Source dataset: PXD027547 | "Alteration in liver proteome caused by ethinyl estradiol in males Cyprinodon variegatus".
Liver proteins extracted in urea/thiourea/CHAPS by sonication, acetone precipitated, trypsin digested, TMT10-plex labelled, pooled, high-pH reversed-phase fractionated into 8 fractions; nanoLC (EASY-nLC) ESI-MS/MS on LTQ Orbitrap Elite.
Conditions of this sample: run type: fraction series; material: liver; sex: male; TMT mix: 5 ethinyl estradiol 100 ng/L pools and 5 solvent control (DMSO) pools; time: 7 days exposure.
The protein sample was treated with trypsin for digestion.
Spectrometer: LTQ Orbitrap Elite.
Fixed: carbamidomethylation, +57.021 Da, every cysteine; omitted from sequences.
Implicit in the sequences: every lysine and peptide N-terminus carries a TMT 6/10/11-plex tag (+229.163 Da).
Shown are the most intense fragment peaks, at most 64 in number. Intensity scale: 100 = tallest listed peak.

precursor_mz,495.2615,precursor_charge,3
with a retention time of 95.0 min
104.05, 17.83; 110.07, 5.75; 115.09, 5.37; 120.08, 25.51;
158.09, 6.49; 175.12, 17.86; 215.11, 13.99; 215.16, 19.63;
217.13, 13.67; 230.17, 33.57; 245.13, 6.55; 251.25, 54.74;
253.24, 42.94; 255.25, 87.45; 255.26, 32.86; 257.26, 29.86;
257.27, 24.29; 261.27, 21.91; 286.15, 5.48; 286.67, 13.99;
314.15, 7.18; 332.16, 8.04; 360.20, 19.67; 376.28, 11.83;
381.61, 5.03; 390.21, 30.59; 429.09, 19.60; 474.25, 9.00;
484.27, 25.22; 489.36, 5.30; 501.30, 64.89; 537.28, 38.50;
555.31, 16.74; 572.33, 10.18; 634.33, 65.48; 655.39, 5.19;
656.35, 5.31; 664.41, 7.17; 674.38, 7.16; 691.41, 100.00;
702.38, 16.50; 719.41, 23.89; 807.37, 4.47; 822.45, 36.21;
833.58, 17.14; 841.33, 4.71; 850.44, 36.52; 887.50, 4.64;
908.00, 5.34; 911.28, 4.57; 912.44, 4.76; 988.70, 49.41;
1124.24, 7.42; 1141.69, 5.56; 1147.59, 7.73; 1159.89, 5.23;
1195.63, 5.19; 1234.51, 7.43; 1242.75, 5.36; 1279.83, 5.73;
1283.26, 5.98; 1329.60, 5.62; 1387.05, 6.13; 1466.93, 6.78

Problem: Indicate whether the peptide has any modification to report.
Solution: Nope.

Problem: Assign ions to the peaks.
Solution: 104.05 [Imm-M] | 120.08 [Imm-F] | 158.09 [y1-NH3] | 175.12 [y1] | 215.11 [y2-NH3] | 230.17 [whole tag] | 286.15 [y3-NH3] | 286.67 [b3^2+] | 314.15 [int PFS-H2O] | 332.16 [int PFS] | 360.20 [b4^2+] | 390.21 [y4] | 474.25 [b6^2+] | 484.27 [b2-NH3] | 501.30 [b2] | 537.28 [y5] | 555.31 [b3-NH3] | 572.33 [b3] | 634.33 [y6] | 691.41 [a4] | 702.38 [b4-NH3] | 719.41 [b4] | 822.45 [a5] | 850.44 [b5] | 912.44 [y8]

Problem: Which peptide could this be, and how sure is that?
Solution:
- RDAFMPFSAGR - 0.99

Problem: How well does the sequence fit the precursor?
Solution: The m/z calculates to 495.2608, so the error is +1.5 ppm.